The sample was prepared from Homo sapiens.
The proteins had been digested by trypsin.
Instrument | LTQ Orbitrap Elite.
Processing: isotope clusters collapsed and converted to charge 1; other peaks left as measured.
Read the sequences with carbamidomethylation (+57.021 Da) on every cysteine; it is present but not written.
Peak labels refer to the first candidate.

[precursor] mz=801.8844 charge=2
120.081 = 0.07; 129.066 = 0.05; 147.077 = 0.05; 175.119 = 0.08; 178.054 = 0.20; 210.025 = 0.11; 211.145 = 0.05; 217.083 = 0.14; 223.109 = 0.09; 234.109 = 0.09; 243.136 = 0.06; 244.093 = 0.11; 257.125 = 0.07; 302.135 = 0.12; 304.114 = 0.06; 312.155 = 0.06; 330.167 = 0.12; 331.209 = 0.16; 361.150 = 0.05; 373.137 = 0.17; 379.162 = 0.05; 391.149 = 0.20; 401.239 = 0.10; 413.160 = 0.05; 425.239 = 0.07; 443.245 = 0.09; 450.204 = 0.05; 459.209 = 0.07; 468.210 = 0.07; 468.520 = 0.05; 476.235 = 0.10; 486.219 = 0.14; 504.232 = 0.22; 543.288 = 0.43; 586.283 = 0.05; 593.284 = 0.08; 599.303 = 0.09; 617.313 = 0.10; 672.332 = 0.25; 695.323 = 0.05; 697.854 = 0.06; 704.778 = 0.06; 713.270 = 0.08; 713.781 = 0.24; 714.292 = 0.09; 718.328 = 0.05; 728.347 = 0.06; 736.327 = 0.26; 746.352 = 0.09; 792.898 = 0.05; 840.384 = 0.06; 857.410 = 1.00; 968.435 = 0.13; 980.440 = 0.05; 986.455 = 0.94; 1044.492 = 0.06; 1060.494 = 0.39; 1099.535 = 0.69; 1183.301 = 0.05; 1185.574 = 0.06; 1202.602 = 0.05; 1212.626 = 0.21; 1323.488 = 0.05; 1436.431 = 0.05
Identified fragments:
857.410  y8
986.455  y9
1099.535  y10
543.288  y5
1060.494  b10
672.332  y6
504.232  b5
1212.626  y11
391.149  b4
373.137  b4-H2O
331.209  y3
217.083  internal SE
486.219  b5-H2O
968.435  y9-H2O
330.167  internal SEL
244.093  b3-H2O
617.313  b6
476.235  a5
599.303  b6-H2O
234.109  a3
746.352  b7
175.119  y1
840.384  y8-NH3
304.114  internal SSE
312.155  internal SEL-H2O
728.347  b7-H2O
243.136  internal EL
147.077  a2
ID: SSSELLEGQEPDGVR, almost certain, 99%
Modifications: none; Elemental formula: C65H107N19O28; Mass error: +0.6 ppm; Matched intensity: 69%; Bonds covered: 8 of 14; From protein: Zinc finger protein 346 (ZNF346, Q9UL40); Location: 21-35; Protein's organism: Homo sapiens; Peptide ends: one end was not made by the enzyme; Residues the ladder does not order: S1-E4, G8-Q9, P11-D12, G13-V14